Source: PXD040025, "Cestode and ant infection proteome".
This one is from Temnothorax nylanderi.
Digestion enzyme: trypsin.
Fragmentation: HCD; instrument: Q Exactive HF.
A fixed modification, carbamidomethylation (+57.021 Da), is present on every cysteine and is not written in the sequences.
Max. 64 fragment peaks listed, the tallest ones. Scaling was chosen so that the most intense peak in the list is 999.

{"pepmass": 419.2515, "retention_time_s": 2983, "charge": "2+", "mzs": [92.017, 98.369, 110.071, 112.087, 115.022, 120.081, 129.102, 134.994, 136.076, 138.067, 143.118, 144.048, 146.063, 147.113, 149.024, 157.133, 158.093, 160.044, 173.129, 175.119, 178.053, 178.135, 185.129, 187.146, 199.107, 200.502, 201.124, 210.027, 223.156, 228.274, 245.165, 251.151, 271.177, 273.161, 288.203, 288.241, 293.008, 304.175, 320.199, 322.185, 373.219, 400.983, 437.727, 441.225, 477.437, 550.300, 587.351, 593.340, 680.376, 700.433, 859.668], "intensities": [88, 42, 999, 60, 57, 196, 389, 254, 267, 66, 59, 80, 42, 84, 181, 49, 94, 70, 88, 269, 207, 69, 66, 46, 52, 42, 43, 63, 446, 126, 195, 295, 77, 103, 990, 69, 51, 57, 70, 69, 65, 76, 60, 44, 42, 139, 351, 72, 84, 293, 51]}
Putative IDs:
1) HLALDIR: almost certain
Calculated monoisotopic mass: 836.4868 Da
Precursor mass error: +1.9 ppm
Share of listed intensity explained: 54%
Bonds covered: 5 of 6
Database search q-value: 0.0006
Residues the ladder does not order: L4-D5
Peak labels: immonium H = 110.071; immonium R-NH3 = 112.087; internal-LA-CO = 157.133; y1-NH3 = 158.093; y1 = 175.119; internal-LA = 185.129; a2 = 223.156; b2 = 251.151; y2-NH3 = 271.177; y2 = 288.203; b3-H2O = 304.175; b3 = 322.185; b5 = 550.300; y5 = 587.351; y6 = 700.433